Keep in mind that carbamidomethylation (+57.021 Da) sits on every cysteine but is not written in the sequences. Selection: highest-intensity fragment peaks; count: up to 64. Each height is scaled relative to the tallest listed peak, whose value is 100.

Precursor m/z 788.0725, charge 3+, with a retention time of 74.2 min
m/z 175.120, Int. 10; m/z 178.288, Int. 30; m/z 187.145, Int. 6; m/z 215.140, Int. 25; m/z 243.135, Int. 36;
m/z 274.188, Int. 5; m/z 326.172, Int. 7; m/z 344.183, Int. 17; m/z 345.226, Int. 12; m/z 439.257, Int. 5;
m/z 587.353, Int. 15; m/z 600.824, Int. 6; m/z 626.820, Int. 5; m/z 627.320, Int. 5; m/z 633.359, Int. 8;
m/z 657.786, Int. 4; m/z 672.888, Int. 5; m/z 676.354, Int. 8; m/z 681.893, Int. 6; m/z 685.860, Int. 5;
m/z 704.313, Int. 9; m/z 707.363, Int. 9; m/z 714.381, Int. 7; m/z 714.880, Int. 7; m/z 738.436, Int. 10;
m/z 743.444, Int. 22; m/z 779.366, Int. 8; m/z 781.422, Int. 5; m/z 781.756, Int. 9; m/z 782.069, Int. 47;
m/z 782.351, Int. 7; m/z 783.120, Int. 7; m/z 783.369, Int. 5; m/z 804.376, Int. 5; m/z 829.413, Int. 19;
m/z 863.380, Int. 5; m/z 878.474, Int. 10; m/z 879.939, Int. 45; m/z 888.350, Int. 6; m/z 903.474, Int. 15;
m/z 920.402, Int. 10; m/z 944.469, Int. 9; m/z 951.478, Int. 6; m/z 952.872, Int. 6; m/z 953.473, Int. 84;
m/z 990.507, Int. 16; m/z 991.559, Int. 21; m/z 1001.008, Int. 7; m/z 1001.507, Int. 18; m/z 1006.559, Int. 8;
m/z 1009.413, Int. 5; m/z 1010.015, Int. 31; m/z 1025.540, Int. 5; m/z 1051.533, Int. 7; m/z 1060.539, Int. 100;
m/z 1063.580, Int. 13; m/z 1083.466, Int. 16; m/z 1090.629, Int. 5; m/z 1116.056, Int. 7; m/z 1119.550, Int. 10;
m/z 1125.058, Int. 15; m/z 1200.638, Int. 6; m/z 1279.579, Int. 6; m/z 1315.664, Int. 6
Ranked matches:
- IETLFTNDLDHGPYISE[+14.0157]TLR[+14.0157], 85%
Molecular formula: C106H164N26O35
Backbone bonds with an ion: 12 of 19
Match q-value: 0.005
Ion assignments: 1060.539 = y18(2+), 953.473 = y16(2+), 782.069 = p-H2O(3+), 879.939 = y15(2+), 243.135 = b2, 1010.015 = y17(2+), 215.140 = a2, 829.413 = y14(2+), 1001.507 = y17-NH3(2+), 344.183 = b3, 1125.058 = y19(2+), 1063.580 = y9, 944.469 = y16-H2O(2+), 707.363 = y18(3+), 633.359 = y5, 1006.559 = y8, 326.172 = b3-H2O, 714.880 = y12(2+), 1051.533 = y18-H2O(2+), 1116.056 = y19-H2O(2+), 1001.008 = y17-H2O(2+), 1200.638 = y10, 600.824 = y10(2+), 1315.664 = y11, 439.257 = b4-H2O

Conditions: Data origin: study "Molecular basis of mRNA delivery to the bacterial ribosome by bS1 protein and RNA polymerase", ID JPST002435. The sample is from Escherichia coli. The sample: fraction: peptide SEC fraction 8. Proteolytic enzyme: trypsin. The instrument in this experiment was Orbitrap Fusion Lumos; ions were fragmented by HCD.